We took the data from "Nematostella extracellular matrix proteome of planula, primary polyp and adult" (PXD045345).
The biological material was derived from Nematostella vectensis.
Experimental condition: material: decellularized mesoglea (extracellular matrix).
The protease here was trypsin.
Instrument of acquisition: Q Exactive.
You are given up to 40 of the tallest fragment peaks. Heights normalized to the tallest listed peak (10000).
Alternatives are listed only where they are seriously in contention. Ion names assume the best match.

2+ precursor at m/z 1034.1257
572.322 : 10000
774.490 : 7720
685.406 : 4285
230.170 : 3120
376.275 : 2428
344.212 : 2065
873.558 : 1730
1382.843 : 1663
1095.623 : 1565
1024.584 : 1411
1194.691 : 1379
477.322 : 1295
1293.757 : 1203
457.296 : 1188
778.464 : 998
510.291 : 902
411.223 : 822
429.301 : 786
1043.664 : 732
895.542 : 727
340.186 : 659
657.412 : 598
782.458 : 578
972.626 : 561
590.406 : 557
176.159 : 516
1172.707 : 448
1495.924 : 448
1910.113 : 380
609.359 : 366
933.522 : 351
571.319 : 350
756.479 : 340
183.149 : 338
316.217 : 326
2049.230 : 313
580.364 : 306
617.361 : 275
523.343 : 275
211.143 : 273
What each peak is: b3+ (572.32); y5+ (774.49); b4+ (685.41); whole tag (230.17); y1+ (376.28); b1+ (344.21); y6+ (873.56); y11+ (1382.84); b8+ (1095.62); b7+ (1024.58); b9+ (1194.69); y2+ (477.32); b10+ (1293.76); b2+ (457.30); int(PIEAV) (510.29); int(PIEA) (411.22); a2+ (429.30); y8+ (1043.66); b6+ (895.54); int(PIE) (340.19); a4+ (657.41); b5+ (782.46); y7+ (972.63); y3+ (590.41); y9+ (1172.71); y12+ (1495.92); int(PIEAVV) (609.36); y5-H2O+ (756.48); int(LP-CO) (183.15); a1+ (316.22); int(LP) (211.14)
Sequences that fit: {"(+229.16)-NIDLPIEAVVPSLTK(+229.16)": 0.99}
Mods: a TMT 6/10/11-plex tag on the N-terminus and a TMT 6/10/11-plex tag on K15
Formula: C89[13C]8H165N19[15N]2O27
Mass error: -1.2 ppm
Backbone bonds with an ion: 13 of 14
Protein match: Uncharacterized protein (NEMVEDRAFT_v1g233881, A7RFJ9)
Organism: Nematostella vectensis
Observed mass: 2066.237 Da